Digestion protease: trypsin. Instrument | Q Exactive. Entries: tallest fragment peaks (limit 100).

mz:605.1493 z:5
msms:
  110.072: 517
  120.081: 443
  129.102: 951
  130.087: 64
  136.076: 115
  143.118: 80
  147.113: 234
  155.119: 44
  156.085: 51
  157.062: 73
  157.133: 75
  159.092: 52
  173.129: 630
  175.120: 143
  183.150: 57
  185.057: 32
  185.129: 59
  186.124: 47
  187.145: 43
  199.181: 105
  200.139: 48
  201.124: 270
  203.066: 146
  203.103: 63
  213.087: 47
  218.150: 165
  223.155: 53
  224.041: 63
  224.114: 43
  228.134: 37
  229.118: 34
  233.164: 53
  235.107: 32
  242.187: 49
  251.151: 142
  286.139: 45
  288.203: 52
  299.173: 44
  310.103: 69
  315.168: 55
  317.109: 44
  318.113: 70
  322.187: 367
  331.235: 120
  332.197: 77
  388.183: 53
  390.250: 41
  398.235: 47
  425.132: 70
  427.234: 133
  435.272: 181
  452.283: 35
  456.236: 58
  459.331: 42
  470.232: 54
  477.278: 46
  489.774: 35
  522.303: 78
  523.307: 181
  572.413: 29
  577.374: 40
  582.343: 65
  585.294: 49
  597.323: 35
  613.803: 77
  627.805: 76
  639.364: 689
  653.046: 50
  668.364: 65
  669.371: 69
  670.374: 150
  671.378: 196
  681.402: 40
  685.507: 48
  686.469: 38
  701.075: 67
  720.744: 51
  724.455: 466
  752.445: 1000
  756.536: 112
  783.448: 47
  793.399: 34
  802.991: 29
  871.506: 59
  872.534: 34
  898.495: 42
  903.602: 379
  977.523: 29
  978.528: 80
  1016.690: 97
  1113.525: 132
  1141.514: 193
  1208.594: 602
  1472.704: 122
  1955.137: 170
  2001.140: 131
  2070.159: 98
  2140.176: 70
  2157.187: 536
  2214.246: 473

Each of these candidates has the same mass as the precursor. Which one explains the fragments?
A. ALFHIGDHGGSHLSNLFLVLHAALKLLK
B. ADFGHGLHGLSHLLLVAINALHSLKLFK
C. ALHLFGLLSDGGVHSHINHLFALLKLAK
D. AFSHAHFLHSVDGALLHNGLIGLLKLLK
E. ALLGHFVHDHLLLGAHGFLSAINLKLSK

(C)
b and y ion matches: 8 for A, 3 for B, 21 for C, 3 for D and 3 for E.

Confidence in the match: 0.99
Matched peaks:
| m/z | ion |
|---|---|
| 752.445 | b_7 |
| 129.102 | y_1-H2O |
| 639.364 | b_6 |
| 2157.187 | y_20 |
| 110.072 | Imm-H |
| 724.455 | a_7 |
| 120.081 | Imm-F |
| 903.602 | y_8 |
| 322.187 | b_3 |
| 201.124 | y_2-NH3 |
| 147.113 | y_1 |
| 435.272 | b_4 |
| 1955.137 | y_18 |
| 218.150 | y_2 |
| 203.066 | internal-SD |
| 251.151 | internal-LH |
| 331.235 | y_3 |
| 756.536 | y_7 |
| 2070.159 | y_19 |
| 1016.690 | y_9 |
| 332.197 | internal-LFA |
| 157.133 | a_2 |
| 2140.176 | y_20-NH3 |
| 582.343 | b_5 |
| 130.087 | y_1-NH3 |
| 185.129 | b_2 |
| 871.506 | y_15 2+ |
| 223.155 | internal-LH-CO |
| 242.187 | internal-LK |
| 685.507 | y_6 |
| 200.139 | y_2-H2O |
| 317.109 | internal-SDGG |
| 459.331 | y_4 |
| 577.374 | y_10 2+ |
| 228.134 | internal-IN |
| 185.057 | internal-SD-H2O |
| 802.991 | y_14 2+ |
| 572.413 | y_5 |